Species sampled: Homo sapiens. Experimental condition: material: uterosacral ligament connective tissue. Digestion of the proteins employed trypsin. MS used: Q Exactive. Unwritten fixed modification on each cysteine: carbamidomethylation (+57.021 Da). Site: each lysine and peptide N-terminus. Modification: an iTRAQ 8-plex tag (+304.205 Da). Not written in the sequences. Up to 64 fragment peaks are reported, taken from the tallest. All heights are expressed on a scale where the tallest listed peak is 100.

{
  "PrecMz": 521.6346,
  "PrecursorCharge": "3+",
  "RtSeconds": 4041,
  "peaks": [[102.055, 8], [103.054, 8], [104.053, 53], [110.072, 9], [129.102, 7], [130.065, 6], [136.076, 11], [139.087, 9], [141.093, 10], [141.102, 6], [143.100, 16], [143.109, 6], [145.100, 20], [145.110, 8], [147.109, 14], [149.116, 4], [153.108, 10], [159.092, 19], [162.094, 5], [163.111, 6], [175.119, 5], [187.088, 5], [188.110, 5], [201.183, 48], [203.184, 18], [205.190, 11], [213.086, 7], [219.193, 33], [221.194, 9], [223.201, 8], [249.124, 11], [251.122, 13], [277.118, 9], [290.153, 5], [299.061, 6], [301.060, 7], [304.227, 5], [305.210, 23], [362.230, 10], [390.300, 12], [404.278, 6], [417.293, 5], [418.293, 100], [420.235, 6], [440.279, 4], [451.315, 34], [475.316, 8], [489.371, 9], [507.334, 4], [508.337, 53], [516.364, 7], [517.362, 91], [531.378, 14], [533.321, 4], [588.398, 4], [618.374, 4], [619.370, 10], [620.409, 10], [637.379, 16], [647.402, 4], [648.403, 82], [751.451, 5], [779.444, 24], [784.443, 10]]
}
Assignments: 102.055 (imm. E), 104.053 (imm. M), 249.124 (internal FE-CO), 277.118 (internal FE), 305.210 (whole tag), 390.300 (a1), 418.293 (b1), 451.315 (y1), 489.371 (a2), 508.337 (y2), 517.362 (b2), 619.370 (y3-H2O), 620.409 (a3), 637.379 (y3), 648.403 (b3), 751.451 (a4), 779.444 (b4), 784.443 (y4)
First choice: LVMMFEGK (near certain, 99%)
Modifications: only the fixed ones
Calculated monoisotopic mass: 1561.8822 Da
Error: -0.1 ppm
Cleavages seen: 7 of 7
Source protein: Allograft inflammatory factor 1-like (AIF1L, Q9BQI0)
Protein positions: 122-129
Precursor neutral mass: 1561.882 Da